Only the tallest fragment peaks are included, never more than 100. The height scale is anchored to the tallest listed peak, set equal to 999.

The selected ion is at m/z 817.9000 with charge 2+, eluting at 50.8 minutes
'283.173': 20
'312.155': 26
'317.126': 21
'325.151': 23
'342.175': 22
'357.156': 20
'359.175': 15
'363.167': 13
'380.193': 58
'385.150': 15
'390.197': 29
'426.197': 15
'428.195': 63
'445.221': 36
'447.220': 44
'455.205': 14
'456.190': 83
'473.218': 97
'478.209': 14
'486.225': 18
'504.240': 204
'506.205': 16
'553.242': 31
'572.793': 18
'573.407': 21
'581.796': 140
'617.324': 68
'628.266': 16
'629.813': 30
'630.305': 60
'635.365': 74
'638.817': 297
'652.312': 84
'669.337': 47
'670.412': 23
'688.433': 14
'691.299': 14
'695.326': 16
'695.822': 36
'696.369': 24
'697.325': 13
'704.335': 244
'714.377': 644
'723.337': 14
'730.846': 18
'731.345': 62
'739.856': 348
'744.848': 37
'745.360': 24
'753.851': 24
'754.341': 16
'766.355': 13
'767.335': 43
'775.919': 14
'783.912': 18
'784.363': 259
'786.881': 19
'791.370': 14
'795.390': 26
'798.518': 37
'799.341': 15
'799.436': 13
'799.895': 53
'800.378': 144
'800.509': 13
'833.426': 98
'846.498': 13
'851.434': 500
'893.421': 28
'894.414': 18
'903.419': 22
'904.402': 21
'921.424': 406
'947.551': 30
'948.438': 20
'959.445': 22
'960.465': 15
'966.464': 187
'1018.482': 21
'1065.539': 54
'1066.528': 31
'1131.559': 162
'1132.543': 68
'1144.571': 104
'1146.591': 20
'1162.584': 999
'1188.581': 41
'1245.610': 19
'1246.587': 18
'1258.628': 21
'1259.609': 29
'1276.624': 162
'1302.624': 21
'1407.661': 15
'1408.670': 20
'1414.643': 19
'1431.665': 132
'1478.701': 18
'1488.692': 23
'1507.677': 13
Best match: GVAMNPVDHPLGGGEGK
Probability: 99%
Modified residues: none; Formula: C69H111N21O23S; Calculated mass: 1633.7882 Da; Explained intensity: 84%; Bonds covered: 15 of 16; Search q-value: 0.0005; Precursor neutral mass: 1633.785 Da; Residues whose order the peaks leave open: G1-V2
Fragment assignments: {"y12": 1162.584, "y8": 714.377, "y9": 851.434, "b9": 921.424, "y15^2+": 739.856, "y13^2+": 638.817, "b8": 784.363, "y14^2+": 704.335, "y6": 504.240, "y10": 966.464, "b11": 1131.559, "y13": 1276.624, "y12^2+": 581.796, "b15": 1431.665, "y12-H2O": 1144.571, "y9-H2O": 833.426, "b5": 473.218, "b7-NH3": 652.312, "b5-NH3": 456.190, "y7": 617.324, "y15-NH3^2+": 731.345, "y13-NH3^2+": 630.305, "y11": 1065.539, "b7": 669.337, "y5": 447.220, "b8-NH3": 767.335, "b12": 1188.581, "b16^2+": 744.848, "y14-NH3^2+": 695.822, "a5": 445.221, "b6-NH3": 553.242, "y13-H2O^2+": 629.813, "y13-NH3": 1259.609, "y4": 390.197, "internal PVD": 312.155, "y8-H2O": 696.369, "b16": 1488.692, "b9-H2O": 903.419, "b9-NH3": 904.402, "b14": 1302.624, "b10": 1018.482, "internal AMN": 317.126, "y14 iso1": 1408.670, "b13": 1245.610, "b15-NH3": 1414.643, "y15-H2O^2+": 730.846, "y6-H2O": 486.225, "y12-H2O^2+": 572.793, "y15": 1478.701, "y14-H2O^2+": 695.326, "internal NPVD": 426.197, "b4": 359.175, "y14": 1407.661, "b5-H2O": 455.205, "b8-H2O": 766.355}

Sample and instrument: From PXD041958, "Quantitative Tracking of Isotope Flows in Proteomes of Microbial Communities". Experimental condition: organism: acid mine drainage microbial community; material: biofilm; time: time point 0; setting: laboratory bioreactor, 40 °C, aerobic. The digesting enzyme was trypsin. Setup: LTQ Orbitrap Velos, CID.